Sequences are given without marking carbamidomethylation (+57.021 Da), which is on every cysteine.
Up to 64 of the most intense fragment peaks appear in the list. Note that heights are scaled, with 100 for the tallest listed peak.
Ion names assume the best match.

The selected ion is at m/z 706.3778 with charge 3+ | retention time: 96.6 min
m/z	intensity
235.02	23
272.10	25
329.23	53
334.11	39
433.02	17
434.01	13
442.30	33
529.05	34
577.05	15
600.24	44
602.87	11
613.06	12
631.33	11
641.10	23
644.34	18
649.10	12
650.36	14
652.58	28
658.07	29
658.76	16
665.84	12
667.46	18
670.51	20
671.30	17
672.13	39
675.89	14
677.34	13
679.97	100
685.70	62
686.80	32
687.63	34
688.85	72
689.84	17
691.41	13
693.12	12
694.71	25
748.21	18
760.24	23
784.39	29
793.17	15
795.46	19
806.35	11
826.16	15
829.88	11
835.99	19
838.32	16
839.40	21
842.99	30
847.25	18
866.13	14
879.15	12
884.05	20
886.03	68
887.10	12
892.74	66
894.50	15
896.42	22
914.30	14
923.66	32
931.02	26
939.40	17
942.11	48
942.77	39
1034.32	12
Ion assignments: 886.03 is b19-H2O++ | 892.74 is y19++ | 685.70 is y15++ | 329.23 is y3 | 942.11 is y20++ | 600.24 is y6 | 334.11 is b3 | 529.05 is y5 | 442.30 is y4 | 923.66 is b20++ | 842.99 is y18++ | 784.39 is y8 | 272.10 is y2 | 235.02 is b2 | 667.46 is b14++ | 838.32 is b18++
Leading candidate: SFVVTDVVADGGSVALASLGPR (confidence 0.99)
Elemental formula: C93H153N25O31
Theoretical neutral mass: 2116.1164 Da
Error: -2.3 ppm
Matched intensity: 38%

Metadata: The sample originates from Pieris rapae rapae. The digestion used trypsin. The fragmentation method was CID, and the measurements were made on Orbitrap Fusion Lumos. MS2 resolution: low (0.5 m/z tolerance).